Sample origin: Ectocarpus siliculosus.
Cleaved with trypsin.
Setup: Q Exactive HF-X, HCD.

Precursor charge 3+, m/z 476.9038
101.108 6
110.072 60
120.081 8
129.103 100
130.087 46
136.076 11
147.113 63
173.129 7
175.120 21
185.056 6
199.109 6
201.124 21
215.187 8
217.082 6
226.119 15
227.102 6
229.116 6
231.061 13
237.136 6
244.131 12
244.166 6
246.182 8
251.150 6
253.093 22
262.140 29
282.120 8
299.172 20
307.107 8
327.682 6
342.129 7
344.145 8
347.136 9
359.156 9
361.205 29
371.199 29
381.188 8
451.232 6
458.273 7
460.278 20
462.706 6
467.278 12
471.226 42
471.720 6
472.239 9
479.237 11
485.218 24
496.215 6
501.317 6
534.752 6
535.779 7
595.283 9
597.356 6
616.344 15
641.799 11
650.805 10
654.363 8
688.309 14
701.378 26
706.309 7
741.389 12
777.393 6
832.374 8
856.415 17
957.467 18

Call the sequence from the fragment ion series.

The precursor m/z of 476.9038 at charge 3+ translates to a neutral mass of 1427.690 Da.

y series, read from the C-terminus, beginning at water plus a proton (19.018):
y1 147.113: +128.095 = K
y2 262.140: +115.027 = D
y3 361.205: +99.065 = V
y4 460.278: +99.073 = V
y6 654.363: +194.085 = a gap that fits G + H (order open)
y7 741.389: +87.026 = S
y8 856.415: +115.026 = D
y9 957.467: +101.052 = T
The last y ion falls 471.23 short of MH+, which corresponds to a gap (residues unknown)

The b series goes from the N-terminus, and its starting value is a proton (1.007):
b2 244.131: +243.124 = a gap that fits D + K, or R + S (order open)
b3 359.156: +115.025 = D
b4 472.239: +113.083 = L/I
b6 688.309: +216.070 = a gap that fits D + T, or E + S (order open)
b8 832.374: +144.065 = a gap that fits G + S (order open)

b 832.374 plus y 654.363 differs from the neutral mass plus two protons by 57.03 = G
b 832.374 plus y 460.278 differs from the neutral mass plus two protons by 137.05 = H

The steps fix [243.124 Da]DLTDSGHVVDK, where a mass stands for residues that they leave open. Any L could be I.

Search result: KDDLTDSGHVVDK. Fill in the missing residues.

KD accounts for the 243.124 gap (calc. 243.122).
Total: 1427.689 Da calculated, 1427.690 Da from the precursor.

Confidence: 99%
Peak labels: {"147.113": "y1", "262.140": "y2", "361.205": "y3", "460.278": "y4", "299.172": "y5++", "654.363": "y6", "327.682": "y6++", "741.389": "y7", "371.199": "y7++", "856.415": "y8", "957.467": "y9", "479.237": "y9++", "535.779": "y10++", "650.805": "y12++", "244.131": "b2", "359.156": "b3", "472.239": "b4", "688.309": "b6", "832.374": "b8", "485.218": "b9++", "534.752": "b10++", "641.799": "b12++", "129.103": "y1-H2O", "130.087": "y1-NH3", "226.119": "b2-H2O", "227.102": "b2-NH3", "342.129": "b3-NH3", "101.108": "a1", "471.226": "p-NH3+++", "201.124": "internal DL-CO", "217.082": "internal TD", "229.116": "internal DL", "231.061": "internal DD", "237.136": "internal HV", "282.120": "internal SGH", "344.145": "internal DDL", "381.188": "internal SGHV", "451.232": "internal HVVD", "110.072": "imm(H)"}